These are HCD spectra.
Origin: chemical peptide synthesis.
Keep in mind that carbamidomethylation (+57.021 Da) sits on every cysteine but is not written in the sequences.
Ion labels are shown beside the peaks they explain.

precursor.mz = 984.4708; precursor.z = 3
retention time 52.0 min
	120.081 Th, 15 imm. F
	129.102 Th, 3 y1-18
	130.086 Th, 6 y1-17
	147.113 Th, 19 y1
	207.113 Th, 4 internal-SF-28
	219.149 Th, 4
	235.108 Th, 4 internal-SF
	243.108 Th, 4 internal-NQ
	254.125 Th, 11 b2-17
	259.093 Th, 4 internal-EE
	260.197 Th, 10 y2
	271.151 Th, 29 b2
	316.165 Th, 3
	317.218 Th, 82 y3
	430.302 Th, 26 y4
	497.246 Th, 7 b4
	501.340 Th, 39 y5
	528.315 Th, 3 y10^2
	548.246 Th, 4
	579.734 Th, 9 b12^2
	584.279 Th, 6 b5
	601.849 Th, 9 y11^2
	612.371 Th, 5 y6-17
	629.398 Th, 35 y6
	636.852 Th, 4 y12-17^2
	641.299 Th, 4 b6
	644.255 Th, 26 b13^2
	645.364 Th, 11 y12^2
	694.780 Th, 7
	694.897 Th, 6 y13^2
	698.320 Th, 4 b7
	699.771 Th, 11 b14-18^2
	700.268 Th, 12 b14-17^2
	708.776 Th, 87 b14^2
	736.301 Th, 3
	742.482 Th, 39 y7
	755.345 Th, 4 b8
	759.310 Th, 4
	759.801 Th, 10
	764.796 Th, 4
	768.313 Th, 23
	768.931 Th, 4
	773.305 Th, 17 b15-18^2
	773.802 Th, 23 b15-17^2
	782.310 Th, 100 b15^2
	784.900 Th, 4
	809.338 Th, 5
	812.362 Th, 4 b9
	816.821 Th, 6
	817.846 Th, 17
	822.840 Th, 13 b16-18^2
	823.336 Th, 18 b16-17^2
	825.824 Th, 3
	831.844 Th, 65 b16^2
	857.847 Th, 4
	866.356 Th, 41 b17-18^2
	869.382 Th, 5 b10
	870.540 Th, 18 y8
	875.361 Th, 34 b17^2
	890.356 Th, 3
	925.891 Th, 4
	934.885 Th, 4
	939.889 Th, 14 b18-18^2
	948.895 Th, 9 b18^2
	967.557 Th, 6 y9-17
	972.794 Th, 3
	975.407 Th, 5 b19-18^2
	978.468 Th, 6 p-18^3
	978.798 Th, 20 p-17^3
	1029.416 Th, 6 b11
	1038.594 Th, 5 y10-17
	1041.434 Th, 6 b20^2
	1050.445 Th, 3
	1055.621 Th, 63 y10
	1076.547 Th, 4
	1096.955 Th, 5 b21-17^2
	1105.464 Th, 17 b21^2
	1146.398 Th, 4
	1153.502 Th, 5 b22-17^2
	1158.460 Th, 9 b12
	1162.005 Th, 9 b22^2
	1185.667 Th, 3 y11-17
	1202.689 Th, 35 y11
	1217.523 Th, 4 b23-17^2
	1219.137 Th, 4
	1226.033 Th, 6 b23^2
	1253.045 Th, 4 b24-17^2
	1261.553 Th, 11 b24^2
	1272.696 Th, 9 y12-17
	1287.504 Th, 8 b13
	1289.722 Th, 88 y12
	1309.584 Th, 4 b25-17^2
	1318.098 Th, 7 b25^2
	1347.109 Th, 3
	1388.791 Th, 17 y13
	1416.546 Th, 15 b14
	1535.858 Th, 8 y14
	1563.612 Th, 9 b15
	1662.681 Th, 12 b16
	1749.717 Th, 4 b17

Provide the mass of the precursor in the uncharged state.
That works out to 2950.391 Da: (m/z − 1.00728) × 3.

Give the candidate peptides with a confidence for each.
NRPESGGGGGCEEEFVSFANQLQALGLK
Confidence in the match: 0.99

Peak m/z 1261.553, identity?
The m/z 1261.553 peak is b24^2, meaning the first 24 residues (NRPESGGGGGCEEEFVSFANQLQA), charge 2+.

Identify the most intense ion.
The peak at m/z 782.310 comes from b15^2, that is, the first 15 residues (NRPESGGGGGCEEEF), charge 2+.

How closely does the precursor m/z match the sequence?
The m/z should be 984.4699 in theory, so the error is +0.9 ppm.